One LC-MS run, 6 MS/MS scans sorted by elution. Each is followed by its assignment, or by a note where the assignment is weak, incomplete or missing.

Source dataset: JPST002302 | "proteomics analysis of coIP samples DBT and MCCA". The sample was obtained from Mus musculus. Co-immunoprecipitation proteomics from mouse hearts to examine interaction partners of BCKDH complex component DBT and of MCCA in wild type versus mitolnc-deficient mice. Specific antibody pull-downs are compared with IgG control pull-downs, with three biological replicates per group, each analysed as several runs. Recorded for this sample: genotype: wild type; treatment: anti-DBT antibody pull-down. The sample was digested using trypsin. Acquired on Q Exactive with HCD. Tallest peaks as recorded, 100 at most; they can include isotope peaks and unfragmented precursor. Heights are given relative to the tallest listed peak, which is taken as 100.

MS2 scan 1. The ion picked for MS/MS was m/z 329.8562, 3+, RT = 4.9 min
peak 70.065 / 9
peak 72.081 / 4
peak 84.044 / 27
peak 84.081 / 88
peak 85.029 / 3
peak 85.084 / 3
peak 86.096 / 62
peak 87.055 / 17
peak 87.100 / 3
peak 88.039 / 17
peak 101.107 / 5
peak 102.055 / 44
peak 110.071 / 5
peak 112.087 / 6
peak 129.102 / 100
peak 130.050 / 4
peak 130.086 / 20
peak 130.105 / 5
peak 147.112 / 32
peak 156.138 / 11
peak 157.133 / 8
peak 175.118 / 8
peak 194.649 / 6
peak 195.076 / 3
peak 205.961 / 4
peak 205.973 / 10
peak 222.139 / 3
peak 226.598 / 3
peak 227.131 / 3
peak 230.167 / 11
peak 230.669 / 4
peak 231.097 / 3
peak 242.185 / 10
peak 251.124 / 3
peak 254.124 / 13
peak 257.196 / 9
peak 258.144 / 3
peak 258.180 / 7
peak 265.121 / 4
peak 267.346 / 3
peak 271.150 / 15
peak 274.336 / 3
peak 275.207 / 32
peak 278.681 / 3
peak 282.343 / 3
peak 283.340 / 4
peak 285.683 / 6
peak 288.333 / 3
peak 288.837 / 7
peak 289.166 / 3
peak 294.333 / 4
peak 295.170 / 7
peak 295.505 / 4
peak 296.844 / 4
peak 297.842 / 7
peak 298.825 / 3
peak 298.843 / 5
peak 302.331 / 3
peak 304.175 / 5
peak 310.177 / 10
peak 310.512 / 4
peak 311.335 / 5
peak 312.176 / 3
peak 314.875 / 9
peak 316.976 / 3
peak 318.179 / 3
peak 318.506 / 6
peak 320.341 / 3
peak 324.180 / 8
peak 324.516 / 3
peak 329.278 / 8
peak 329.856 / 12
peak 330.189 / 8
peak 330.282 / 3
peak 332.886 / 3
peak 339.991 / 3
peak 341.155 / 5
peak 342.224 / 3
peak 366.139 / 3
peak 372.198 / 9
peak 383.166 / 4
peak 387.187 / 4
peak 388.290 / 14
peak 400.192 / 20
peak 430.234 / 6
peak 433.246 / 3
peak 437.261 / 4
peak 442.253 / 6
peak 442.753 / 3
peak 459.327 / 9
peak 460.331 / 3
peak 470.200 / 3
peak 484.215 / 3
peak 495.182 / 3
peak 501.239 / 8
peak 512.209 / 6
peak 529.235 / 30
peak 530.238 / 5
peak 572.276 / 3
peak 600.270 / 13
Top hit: RQ(deam)NEIAKK
Probability: 0.60
Next best: RQN(deam)EIAKK - 0.20; RQ(deam)NEAIKK - 0.10
Explained peaks for the leading candidate:
ion	m/z
y_1-H2O	129.102
imm. K-NH3	84.081
imm. L/I	86.096
imm. E	102.055
y_2	275.207
y_1	147.112
b_4	529.235
imm. E-H2O	84.044
b_3	400.192
y_1-NH3	130.086
imm. N	87.055
p^3	329.856
y_4^2	230.167
y_4	459.327
y_2-H2O	257.196
a_3	372.198
p^3+i	330.189
a_4	501.239
p-NH3^3	324.180
y_2-NH3	258.180
b_4-NH3	512.209
y_5-H2O^2	285.683
imm. R-NH3	112.087
b_4+i	530.238
imm. K	101.107
y_1-H2O+i	130.105
b_3-NH3	383.166
y_4^2+i	230.669
b_4^2	265.121
y_4+i	460.331
imm. L/I+i	87.100
p-NH3^3+i	324.516
imm. K-NH3+i	85.084

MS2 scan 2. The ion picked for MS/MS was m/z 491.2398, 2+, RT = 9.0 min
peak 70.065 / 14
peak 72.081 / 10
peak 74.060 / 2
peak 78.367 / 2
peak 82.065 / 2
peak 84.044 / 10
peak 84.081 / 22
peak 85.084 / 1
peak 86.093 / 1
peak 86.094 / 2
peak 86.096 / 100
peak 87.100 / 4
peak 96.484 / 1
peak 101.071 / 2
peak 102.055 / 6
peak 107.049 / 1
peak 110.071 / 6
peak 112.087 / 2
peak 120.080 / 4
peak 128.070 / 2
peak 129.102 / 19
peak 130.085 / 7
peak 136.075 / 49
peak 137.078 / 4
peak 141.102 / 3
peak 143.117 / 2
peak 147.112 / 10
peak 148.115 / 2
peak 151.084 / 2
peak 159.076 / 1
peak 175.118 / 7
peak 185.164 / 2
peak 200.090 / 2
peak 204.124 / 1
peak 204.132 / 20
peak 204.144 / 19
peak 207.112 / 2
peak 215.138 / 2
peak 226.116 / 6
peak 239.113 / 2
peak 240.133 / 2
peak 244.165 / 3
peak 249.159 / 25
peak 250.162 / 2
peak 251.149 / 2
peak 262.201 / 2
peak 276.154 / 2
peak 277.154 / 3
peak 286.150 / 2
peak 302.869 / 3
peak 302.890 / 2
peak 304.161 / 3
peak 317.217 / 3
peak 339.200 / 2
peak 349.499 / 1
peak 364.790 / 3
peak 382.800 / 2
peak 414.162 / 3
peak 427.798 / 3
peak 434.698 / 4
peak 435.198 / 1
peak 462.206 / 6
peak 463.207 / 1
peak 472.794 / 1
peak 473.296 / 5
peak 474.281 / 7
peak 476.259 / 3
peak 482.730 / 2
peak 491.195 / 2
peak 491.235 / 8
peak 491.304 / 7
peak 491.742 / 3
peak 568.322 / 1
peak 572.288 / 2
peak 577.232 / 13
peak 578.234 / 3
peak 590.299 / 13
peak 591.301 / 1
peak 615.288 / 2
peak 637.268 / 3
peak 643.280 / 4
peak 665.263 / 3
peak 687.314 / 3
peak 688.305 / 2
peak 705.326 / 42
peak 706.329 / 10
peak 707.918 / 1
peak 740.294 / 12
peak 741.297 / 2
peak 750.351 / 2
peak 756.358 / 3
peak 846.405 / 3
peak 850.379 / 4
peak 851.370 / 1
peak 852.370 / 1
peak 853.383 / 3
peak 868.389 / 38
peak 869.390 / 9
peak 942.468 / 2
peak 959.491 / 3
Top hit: LYDNHLGK with a sodium ion in place of a proton (+21.982 Da) (unlocalised)
Probability: 0.90
Explained peaks:
ion	m/z
imm. L/I	86.096
imm. Y	136.075
y_6	705.326
y_7	868.389
a_2	249.159
imm. K-NH3	84.081
y_2	204.132
y_1-H2O	129.102
y_1	147.112
y_6+i	706.329
y_7+i	869.390
y_1-NH3	130.085
imm. H	110.071
y_7^2	434.698
imm. Y+i	137.078
imm. L/I+i	87.100
y_7-H2O	850.379
b_5	665.263
a_5	637.268
y_3	317.217
b_2	277.154
b_3	414.162
y_6-H2O	687.314
y_6-NH3	688.305
a_2+i	250.162
p-NH3^2	482.730
internal-HL	251.149
y_1+i	148.115
y_7-NH3	851.370
y_7-NH3+i	852.370
y_7^2+i	435.198
imm. K-NH3+i	85.084
y_5	568.322

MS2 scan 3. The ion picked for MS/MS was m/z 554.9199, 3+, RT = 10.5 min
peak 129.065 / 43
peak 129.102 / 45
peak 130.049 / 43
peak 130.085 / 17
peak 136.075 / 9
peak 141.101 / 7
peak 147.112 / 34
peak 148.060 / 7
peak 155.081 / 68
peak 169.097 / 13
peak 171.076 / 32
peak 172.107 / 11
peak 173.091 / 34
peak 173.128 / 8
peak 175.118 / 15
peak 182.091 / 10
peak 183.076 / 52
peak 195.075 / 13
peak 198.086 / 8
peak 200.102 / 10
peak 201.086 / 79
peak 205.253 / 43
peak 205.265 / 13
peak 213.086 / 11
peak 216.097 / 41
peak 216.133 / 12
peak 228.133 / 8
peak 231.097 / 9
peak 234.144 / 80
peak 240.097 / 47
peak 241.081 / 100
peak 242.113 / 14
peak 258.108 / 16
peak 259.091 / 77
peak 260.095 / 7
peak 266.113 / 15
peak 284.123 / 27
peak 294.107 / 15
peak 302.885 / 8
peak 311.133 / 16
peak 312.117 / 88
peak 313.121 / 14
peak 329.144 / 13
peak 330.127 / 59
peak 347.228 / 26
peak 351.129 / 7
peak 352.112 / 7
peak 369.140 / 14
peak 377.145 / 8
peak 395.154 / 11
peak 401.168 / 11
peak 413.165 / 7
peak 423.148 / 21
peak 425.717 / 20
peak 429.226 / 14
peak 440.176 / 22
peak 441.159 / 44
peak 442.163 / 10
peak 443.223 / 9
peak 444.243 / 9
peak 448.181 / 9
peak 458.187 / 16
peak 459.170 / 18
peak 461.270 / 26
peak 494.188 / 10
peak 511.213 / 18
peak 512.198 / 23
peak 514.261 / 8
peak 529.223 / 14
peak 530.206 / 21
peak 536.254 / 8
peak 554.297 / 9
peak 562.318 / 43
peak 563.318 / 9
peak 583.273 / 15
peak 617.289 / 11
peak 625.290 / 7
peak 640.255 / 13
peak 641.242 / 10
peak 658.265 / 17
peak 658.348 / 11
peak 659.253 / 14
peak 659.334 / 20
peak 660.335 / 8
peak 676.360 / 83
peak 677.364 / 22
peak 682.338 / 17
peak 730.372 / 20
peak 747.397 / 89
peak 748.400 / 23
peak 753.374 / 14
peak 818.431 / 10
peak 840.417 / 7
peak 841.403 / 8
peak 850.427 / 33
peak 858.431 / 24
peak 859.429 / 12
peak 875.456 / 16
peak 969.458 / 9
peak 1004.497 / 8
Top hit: QAEEAEEQANTNLSK at M+1
Probability: 0.85
Explained intensity: 69%; Bonds covered: 13 of 14; Order not shown by the fragments: Q1-A2
Explained peaks:
ion	m/z
internal-EE-H2O	241.081
y_7	747.397
b_3-NH3	312.117
y_6	676.360
y_2	234.144
internal-AE	201.086
internal-EE	259.091
internal-AEE	330.127
b_2-NH3	183.076
internal-EQ-H2O	240.097
y_1-H2O	129.102
b_4-NH3	441.159
y_5	562.318
internal-NT	216.097
internal-AE-CO	173.091
y_1	147.112
y_3	347.228
y_4	461.270
y_8-NH3	858.431
y_7+i	748.400
b_5-NH3	512.198
y_6+i	677.364
b_4-H2O	440.176
y_6-NH3	659.334
y_7-NH3	730.372
internal-EEAE	459.170
b_5-H2O	511.213
y_1-NH3	130.085
b_6	658.265
y_8	875.456
b_3-H2O	311.133
internal-EQ	258.108
b_4	458.187
y_8-H2O^2	429.226
b_3-NH3+i	313.121
b_5	529.223
b_6-H2O	640.255
b_3	329.144
y_8-NH3+i	859.429
y_2-H2O	216.133
y_6-H2O	658.348
a_2	172.107
internal-AEEA	401.168
b_2	200.102
b_6-NH3	641.242
b_4-NH3+i	442.163
b_2-H2O	182.091
internal-NTNL	443.223
internal-EE-CO	231.097
y_4-NH3	444.243
y_5+i	563.318
y_6-NH3+i	660.335
internal-NT-H2O	198.086
y_9	1004.497
internal-NL	228.133
internal-EE+i	260.095

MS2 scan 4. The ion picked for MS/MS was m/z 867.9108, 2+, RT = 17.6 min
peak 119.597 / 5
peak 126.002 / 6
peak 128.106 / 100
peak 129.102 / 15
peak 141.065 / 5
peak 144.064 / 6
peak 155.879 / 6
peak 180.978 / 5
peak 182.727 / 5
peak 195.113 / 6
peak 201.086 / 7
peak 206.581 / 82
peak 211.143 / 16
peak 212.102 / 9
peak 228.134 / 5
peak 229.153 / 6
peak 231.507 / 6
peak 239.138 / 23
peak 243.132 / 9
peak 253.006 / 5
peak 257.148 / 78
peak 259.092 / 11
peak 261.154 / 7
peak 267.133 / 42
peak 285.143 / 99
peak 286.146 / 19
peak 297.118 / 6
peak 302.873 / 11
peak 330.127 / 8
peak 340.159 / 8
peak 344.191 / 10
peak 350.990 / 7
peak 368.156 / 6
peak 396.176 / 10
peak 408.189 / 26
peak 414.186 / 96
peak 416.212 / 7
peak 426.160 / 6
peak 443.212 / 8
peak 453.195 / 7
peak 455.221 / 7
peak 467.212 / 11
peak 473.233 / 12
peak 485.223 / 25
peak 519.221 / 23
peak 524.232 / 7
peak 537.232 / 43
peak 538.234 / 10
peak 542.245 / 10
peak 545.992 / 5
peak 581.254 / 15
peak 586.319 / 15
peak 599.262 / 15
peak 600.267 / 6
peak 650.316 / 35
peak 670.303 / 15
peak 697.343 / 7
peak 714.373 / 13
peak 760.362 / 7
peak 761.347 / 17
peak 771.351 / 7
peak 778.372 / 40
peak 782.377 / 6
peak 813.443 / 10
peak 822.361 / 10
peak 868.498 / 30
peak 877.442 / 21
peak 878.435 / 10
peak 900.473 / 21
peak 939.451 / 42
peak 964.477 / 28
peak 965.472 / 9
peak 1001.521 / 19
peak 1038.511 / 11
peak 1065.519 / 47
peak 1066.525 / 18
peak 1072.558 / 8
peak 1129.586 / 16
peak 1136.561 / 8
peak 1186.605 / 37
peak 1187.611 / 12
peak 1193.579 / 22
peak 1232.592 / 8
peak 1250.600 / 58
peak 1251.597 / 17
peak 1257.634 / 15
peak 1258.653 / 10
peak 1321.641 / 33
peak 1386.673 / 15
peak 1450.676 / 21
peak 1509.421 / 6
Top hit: (ac)-LEEAGGATSVQIEM(ox)NK
Probability: 0.35
Explained peaks:
ion	m/z
a_1	128.106
b_2	285.143
b_3	414.186
a_2	257.148
y_12	1250.600
y_9	1065.519
y_4	537.232
b_2-H2O	267.133
y_6	778.372
y_12-CH4SO	1186.605
y_5	650.316
y_13	1321.641
y_8	964.477
y_3	408.189
b_4	485.223
y_4-H2O	519.221
y_11	1193.579
y_14	1450.676
y_7	877.442
y_8-CH4SO	900.473
y_9-CH4SO	1001.521
b_2+i	286.146
y_9+i	1066.525
y_6-NH3	761.347
y_12+i	1251.597
y_11-CH4SO	1129.586
b_7	670.303
b_6	599.262
y_13-CH4SO	1257.634
b_6-H2O	581.254
y_14-CH4SO	1386.673
y_5-CH4SO	586.319
y_1-H2O	129.102
y_6-CH4SO	714.373
y_12-CH4SO+i	1187.611
y_4-CH4SO	473.233
b_4-H2O	467.212
internal-EE	259.092
b_5	542.245
b_3-H2O	396.176
y_4+i	538.234
y_7-CH4SO	813.443
y_3-CH4SO	344.191
internal-IE	243.132
y_8+i	965.472
y_10	1136.561
internal-EEA	330.127
y_12-H2O	1232.592
y_10-CH4SO	1072.558
y_6-H2O	760.362
y_2	261.154
b_8	771.351
b_5-H2O	524.232
internal-TSVQ	416.212
internal-EA	201.086
b_6+i	600.267
internal-VQ	228.134

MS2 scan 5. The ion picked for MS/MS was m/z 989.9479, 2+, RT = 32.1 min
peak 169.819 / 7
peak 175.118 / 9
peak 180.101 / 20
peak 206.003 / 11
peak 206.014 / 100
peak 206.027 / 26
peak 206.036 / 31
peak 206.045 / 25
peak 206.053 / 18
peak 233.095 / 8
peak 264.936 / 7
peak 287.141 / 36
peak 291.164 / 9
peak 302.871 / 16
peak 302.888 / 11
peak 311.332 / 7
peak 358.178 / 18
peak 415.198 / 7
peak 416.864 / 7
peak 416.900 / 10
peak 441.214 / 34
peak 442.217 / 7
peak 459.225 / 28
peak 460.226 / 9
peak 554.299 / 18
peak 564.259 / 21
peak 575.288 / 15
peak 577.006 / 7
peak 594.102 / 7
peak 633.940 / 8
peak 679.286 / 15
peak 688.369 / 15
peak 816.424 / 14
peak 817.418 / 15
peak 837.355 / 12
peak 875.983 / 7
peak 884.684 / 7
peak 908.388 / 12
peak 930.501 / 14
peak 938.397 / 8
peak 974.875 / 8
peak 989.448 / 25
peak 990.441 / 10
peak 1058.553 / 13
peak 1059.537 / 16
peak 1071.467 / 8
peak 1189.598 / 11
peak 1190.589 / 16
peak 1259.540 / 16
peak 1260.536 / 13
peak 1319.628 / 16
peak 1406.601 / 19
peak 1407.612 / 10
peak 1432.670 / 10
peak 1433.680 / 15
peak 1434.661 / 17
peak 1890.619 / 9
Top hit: MEGDLNEMEIQ(deam)LSQANR
Probability: 0.98
Error: +2.0 ppm; Explained intensity: 16%; Bonds covered: 9 of 16; Order not shown by the fragments: M1-L5, S13-N16
Explained peaks:
ion	m/z
y_9	1059.537
y_10	1190.589
y_11	1319.628
y_12	1433.680
y_6	688.369
y_5	575.288
y_7	817.418
y_8	930.501
y_1	175.118
a_2	233.095

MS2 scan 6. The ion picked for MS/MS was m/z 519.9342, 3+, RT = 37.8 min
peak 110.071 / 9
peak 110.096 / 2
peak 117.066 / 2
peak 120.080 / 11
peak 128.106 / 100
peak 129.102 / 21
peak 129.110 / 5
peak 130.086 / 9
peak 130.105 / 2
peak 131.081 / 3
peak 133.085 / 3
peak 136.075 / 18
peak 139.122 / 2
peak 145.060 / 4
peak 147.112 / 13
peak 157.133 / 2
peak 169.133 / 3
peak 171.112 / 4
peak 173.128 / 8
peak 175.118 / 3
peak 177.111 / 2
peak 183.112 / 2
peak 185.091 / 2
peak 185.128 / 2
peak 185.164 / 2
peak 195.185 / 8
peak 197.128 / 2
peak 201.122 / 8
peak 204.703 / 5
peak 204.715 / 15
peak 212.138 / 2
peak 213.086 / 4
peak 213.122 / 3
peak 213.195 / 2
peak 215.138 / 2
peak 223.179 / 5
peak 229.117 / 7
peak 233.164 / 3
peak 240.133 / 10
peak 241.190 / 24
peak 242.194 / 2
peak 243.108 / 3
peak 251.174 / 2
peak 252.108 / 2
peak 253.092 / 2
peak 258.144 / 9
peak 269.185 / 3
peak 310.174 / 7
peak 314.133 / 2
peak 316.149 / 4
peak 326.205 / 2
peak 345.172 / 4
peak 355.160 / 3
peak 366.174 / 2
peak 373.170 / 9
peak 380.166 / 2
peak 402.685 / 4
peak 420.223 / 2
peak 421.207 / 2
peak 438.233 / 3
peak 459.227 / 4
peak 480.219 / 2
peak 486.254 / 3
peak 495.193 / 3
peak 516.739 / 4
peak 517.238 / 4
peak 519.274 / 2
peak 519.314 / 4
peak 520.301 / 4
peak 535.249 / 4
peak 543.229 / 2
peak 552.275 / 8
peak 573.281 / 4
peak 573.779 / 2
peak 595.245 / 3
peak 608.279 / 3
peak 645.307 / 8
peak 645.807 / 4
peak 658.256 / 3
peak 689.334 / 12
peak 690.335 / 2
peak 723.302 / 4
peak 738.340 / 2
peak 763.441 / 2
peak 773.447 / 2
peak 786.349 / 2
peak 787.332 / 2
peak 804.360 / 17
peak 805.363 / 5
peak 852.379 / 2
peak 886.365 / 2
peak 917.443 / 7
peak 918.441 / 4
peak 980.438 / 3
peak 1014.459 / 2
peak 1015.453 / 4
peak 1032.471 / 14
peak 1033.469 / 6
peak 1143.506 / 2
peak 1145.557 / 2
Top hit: (ac)-LLGSLDIDHNQYK
Probability: 0.85
Error: -1.7 ppm; Explained intensity: 77%; Bonds covered: 11 of 12; Order not shown by the fragments: L1-L2
Explained peaks:
ion	m/z
a_1	128.106
a_2	241.190
y_1-H2O	129.102
imm. Y	136.075
y_6	804.360
y_8	1032.471
y_1	147.112
y_5	689.334
internal-LGS-H2O	240.133
y_1-NH3	130.086
imm. H	110.071
internal-GSLD	373.170
internal-LGS	258.144
y_11^2	645.307
internal-SL-CO	173.128
internal-SL	201.122
y_4	552.275
y_2	310.174
y_7	917.443
internal-LD	229.117
y_8+i	1033.469
y_6+i	805.363
a_1+i	129.110
y_9^2	573.281
y_8^2	516.739
y_8^2+i	517.238
internal-LG	171.112
y_5^2	345.172
internal-SLD	316.149
internal-GS	145.060
y_6^2	402.685
y_7+i	918.441
y_11^2+i	645.807
y_7^2	459.227
y_8-NH3	1015.453
y_4-NH3	535.249
b_2	269.185
internal-NQ	243.108
y_3	438.233
internal-DHNQ	495.193
y_10-NH3^2	608.279
internal-HN	252.108
y_9^2+i	573.779
y_6-NH3	787.332
y_5+i	690.335
y_3-H2O	420.223
internal-HNQ	380.166
y_3-NH3	421.207
internal-SL-H2O	183.112
b_2-H2O	251.174
b_3	326.205
y_9	1145.557
internal-DH	253.092
internal-IDHN	480.219
y_8-H2O	1014.459
internal-IDH	366.174
internal-GS-CO	117.066
internal-HNQY	543.229
y_6-H2O	786.349
y_1-H2O+i	130.105
a_2+i	242.194